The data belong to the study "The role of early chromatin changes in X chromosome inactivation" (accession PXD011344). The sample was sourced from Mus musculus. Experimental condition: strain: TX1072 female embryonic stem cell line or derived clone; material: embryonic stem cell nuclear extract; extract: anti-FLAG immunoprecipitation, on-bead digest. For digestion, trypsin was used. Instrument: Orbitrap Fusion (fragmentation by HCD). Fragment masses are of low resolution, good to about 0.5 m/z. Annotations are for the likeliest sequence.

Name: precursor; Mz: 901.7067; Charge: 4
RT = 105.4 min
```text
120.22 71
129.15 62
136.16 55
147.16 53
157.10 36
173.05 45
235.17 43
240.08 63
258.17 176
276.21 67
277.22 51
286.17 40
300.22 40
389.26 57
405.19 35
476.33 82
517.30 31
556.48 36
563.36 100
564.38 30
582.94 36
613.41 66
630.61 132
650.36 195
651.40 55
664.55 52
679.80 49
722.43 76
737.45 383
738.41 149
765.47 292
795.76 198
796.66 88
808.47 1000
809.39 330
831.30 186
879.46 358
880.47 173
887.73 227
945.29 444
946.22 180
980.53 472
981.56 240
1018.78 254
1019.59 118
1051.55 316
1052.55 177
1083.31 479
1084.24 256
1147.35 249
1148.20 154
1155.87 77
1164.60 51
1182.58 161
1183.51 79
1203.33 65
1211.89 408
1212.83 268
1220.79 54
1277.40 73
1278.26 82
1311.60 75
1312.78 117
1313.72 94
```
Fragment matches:
F immonium 120.22
y1-H2O 129.15
Y immonium 136.16
y1 147.16
y2-H2O 258.17
y2 276.21
y3 389.26
y4 476.33
b9++ 556.48
y5 563.36
y5 M+1 564.38
b5 613.41
b16+++ 630.61
y6 650.36
y6 M+1 651.40
b11++ 664.55
y7 737.45
y7 M+1 738.41
b19+++ 765.47
b13++ 795.76
y8 808.47
y8 M+1 809.39
b14++ 831.30
y9 879.46
y9 M+1 880.47
b15++ 887.73
b16++ 945.29
y10 980.53
y10 M+1 981.56
b17++ 1018.78
y11 1051.55
y11 M+1 1052.55
b18++ 1083.31
b19++ 1147.35
y12-H2O 1164.60
y12 1182.58
y12 M+1 1183.51
b20++ 1211.89
b21++ 1277.40
y13 1311.60
b22++ 1312.78
Proposed peptide: EIVRDIKEKLCYVALDFEQEMATAASSSSLEK [near certain]
Modifications: none; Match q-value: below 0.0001; Residues whose order the peaks leave open: E1-D5, I6-K9, L10-C11, Y12-V13